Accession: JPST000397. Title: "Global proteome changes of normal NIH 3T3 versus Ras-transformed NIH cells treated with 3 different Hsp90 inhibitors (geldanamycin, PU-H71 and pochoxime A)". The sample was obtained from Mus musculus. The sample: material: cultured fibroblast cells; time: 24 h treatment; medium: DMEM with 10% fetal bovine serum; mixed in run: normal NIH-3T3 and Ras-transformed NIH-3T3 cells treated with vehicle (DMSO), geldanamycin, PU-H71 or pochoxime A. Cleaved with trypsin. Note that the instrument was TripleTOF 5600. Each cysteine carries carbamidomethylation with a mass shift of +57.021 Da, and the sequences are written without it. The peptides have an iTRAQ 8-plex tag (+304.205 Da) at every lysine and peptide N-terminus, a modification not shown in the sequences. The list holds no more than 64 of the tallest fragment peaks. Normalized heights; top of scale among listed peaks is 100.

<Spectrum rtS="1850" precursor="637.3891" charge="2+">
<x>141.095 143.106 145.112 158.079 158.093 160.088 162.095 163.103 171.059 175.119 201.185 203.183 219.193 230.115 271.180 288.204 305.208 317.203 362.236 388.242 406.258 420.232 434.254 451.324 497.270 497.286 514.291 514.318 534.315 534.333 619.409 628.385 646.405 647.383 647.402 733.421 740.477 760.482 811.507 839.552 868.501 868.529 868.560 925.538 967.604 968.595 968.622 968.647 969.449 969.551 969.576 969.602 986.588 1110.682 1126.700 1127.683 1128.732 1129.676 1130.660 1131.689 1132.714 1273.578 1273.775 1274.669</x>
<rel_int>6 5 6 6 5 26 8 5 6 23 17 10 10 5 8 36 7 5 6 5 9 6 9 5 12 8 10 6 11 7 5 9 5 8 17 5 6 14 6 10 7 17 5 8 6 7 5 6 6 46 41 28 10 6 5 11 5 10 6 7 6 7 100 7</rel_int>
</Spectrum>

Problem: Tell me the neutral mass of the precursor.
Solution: 1272.764 Da = 2 × (m/z − 1.00728).

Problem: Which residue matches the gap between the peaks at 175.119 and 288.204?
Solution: The difference is 113.085, which corresponds to leucine or isoleucine (L/I), residue mass 113.084.

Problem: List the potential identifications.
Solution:
1) TGAIIPELR (confident, 99%)

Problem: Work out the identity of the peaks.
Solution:
y(1) 175.12
y(2) 288.20
y(4) 514.29
y(6) 740.48
y(7) 811.51
y(8) 868.53
b(1) 406.26
b(3) 534.32
b(4) 647.40
b(5) 760.48
b(7) 986.59
y(1)-NH3 158.09
y(2)-NH3 271.18
y(4)-NH3 497.27
a(4) 619.41
precursor-H2O 2+ 628.39
precursor 1273.78

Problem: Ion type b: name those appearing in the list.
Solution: b1, b3, b4, b5 and b7.

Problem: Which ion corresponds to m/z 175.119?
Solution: The ion y(1) accounts for m/z 175.119: the last residue (R), charge 1+.